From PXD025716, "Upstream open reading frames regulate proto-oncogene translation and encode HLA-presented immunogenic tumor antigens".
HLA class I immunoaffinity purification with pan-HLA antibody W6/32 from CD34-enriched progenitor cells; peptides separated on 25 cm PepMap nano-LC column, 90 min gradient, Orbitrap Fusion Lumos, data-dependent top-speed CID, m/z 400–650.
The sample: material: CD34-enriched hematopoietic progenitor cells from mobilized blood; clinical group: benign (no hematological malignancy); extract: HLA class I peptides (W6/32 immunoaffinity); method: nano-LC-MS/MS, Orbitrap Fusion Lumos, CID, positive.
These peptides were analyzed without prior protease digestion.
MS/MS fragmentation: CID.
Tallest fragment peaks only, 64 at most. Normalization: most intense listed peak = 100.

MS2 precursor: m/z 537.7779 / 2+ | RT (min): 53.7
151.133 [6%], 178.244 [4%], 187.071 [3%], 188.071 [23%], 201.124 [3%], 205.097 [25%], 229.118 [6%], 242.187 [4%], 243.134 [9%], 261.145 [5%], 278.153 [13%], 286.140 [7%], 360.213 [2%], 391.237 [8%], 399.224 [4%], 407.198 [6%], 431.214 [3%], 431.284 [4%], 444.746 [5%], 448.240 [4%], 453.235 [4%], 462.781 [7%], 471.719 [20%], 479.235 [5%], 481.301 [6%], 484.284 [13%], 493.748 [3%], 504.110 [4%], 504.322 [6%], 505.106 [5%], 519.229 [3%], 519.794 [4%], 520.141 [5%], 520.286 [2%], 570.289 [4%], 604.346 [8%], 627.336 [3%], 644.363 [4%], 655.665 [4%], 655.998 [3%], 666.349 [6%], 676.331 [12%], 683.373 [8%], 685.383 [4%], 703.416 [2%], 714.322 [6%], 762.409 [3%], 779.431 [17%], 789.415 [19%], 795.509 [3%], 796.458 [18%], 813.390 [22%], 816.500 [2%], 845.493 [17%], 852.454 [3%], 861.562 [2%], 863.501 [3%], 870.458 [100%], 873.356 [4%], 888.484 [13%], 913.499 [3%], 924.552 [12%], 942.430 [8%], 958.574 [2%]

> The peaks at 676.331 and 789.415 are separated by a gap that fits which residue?
The peaks are 113.084 apart, matching leucine or isoleucine (L/I) with residue mass 113.084.

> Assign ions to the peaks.
mz,ion
205.097,y1
676.331,y5
789.415,y6
888.484,y7
444.746,y7^2
187.071,b2
286.140,b3
399.224,b4
870.458,b8
852.454,b8-H2O

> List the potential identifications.
GEVIKDDIW [high, 99%]
Probable second peptide in the scan: VENNLILKM/2 at m/z 537.30, with b2 229.118, y2 278.153, y3 391.237, y4 504.322, b5 570.289, b6 683.373, b7 796.458, y7 845.493, b8 924.552